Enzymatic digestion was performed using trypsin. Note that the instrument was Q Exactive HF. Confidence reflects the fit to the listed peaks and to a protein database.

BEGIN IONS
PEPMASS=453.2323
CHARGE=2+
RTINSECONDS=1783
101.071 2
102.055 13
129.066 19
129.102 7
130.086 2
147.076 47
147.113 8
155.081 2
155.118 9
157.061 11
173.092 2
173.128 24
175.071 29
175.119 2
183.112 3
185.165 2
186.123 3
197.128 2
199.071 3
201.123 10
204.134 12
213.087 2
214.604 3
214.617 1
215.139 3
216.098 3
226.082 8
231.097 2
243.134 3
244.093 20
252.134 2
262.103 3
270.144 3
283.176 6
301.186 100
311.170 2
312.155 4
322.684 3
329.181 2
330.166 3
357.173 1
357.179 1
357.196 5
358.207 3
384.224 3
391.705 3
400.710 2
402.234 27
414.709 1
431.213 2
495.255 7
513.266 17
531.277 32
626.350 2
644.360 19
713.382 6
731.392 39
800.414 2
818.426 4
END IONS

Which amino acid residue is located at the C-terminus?
K, lysine.

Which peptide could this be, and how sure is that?
SSSLETPGK - almost certain, 99%

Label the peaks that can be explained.
147.113	y1+
204.134	y2+
301.186	y3+
402.234	y4+
531.277	y5+
644.360	y6+
322.684	y6++
731.392	y7+
818.426	y8+
175.071	b2+
262.103	b3+
129.102	y1-H2O+
130.086	y1-NH3+
186.123	y2-H2O+
283.176	y3-H2O+
384.224	y4-H2O+
513.266	y5-H2O+
626.350	y6-H2O+
713.382	y7-H2O+
357.196	y7-H2O++
800.414	y8-H2O+
400.710	y8-H2O++
157.061	b2-H2O+
244.093	b3-H2O+
357.179	b4-H2O+
147.076	a2+
155.081	int. PG
173.128	int. SL-CO
183.112	int. SL-H2O
201.123	int. SL
213.087	int. ET-H2O
215.139	int. LE-CO
231.097	int. ET
243.134	int. LE
312.155	int. SLE-H2O
330.166	int. SLE
431.213	int. SLET
102.055	imm E

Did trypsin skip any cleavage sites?
Zero missed sites.

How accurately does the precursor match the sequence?
The computed m/z is 453.2324; the error is therefore -0.1 ppm.